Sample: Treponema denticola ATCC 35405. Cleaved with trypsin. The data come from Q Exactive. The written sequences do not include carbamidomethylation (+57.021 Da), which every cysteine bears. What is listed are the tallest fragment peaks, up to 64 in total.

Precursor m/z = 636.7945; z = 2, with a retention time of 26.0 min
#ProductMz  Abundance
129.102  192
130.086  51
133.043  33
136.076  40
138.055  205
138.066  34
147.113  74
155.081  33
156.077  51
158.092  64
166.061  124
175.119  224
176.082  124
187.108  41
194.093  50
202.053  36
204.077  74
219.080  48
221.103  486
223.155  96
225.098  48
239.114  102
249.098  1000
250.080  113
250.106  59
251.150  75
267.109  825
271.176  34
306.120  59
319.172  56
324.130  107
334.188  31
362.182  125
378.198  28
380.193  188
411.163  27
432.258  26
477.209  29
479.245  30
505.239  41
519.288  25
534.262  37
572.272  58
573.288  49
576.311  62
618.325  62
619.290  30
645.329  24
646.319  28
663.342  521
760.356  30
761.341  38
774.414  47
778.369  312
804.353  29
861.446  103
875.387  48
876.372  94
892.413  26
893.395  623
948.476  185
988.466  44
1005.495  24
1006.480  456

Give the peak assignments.
* 175.12 = y1 +R
* 432.26 = y4 +GSL
* 519.29 = y5 +S
* 576.31 = y6 +G
* 663.34 = y7 +S
* 778.37 = y8 +D
* 893.40 = y9 +N[Deamidated]
* 1006.48 = y10 +L
* 572.27 = y11 2+ +H
* 267.11 = b2 +EH
* 380.19 = b3 +L
* 158.09 = y1-NH3
* 271.18 = y2-NH3
* 645.33 = y7-H2O
* 646.32 = y7-NH3
* 760.36 = y8-H2O
* 761.34 = y8-NH3
* 875.39 = y9-H2O
* 876.37 = y9-NH3
* 988.47 = y10-H2O
* 249.10 = b2-H2O
* 362.18 = b3-H2O
* 477.21 = b4-H2O
* 239.11 = a2
* 223.16 = internal-HL-CO
* 251.15 = internal-HL

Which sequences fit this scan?
EHLN[Deamidated]DSGSGSLR
Est. probability: 99%
Not ruled out: none in contention

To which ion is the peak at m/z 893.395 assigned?
Ion: y9. m/z: 893.395. Corresponds to the last 9 residues (NDSGSGSLR), charge 1+.

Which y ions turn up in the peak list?
y1, y4, y5, y6, y7, y8, y9, y10 and y11.

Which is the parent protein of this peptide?
Conserved domain protein (TDE_2737, Q73J39), residues 84 to 95.